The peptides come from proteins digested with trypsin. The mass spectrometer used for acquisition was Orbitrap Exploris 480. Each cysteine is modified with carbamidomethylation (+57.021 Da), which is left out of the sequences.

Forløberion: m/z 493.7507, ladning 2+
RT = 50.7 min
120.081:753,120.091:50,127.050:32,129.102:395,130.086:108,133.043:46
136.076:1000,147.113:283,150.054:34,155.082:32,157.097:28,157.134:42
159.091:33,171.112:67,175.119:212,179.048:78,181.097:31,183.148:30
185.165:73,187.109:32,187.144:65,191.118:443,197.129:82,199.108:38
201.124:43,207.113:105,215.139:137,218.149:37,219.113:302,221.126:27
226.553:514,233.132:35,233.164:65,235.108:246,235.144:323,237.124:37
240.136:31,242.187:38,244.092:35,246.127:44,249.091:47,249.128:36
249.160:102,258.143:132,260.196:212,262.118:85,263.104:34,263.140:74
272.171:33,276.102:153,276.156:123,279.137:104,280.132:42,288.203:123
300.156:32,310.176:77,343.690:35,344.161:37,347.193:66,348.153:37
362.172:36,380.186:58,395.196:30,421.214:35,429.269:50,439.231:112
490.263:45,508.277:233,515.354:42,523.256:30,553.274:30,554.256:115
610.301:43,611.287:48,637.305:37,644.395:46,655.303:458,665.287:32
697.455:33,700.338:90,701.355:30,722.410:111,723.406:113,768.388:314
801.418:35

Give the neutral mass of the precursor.
Multiplying (m/z − 1.00728) by 2 gives a neutral mass of 985.487 Da.

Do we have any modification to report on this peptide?
No, none to report.

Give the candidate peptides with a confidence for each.
AFITDYTR (confident, 98%)

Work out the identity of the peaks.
{"120.081": "Imm-F", "136.076": "Imm-Y", "175.119": "y1", "191.118": "a2", "219.113": "b2", "439.231": "y3", "554.256": "y4", "655.303": "y5", "768.388": "y6"}